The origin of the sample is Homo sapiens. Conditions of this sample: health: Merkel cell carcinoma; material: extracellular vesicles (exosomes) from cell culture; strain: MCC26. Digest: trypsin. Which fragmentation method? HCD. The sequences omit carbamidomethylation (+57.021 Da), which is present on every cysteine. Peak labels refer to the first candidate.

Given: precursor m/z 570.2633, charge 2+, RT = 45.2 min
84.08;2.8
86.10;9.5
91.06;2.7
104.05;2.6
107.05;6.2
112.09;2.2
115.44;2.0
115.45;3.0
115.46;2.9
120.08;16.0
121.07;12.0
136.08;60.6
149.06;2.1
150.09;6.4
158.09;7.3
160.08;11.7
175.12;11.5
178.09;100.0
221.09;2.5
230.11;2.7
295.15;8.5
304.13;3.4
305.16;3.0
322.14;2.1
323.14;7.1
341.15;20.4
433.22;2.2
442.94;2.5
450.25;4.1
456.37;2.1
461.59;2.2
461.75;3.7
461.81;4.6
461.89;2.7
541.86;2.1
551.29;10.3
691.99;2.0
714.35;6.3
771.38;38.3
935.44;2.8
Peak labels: 175.12: y(1) | 450.25: y(4) | 551.29: y(5) | 714.35: y(6) | 771.38: y(7) | 158.09: y(1)-NH3 | 305.16: y(2)-NH3 | 433.22: y(4)-NH3 | 178.09: a(1) | 341.15: a(2) | 221.09: internal YG | 230.11: internal TGA | 304.13: internal GYT-H2O | 322.14: internal GYT | 112.09: imm. R-NH3 | 120.08: imm. F | 136.08: imm. Y
Top hit: (+42.01)-YYGYTGAFR
ID confidence: secure
Chemical formula: C55H70N12O15; Calculated monoisotopic mass: 1138.5084 Da; Bond coverage: 5 of 8; Measured neutral mass: 1138.512 Da; Residues the ladder does not order: Y1-Y2, G6-F8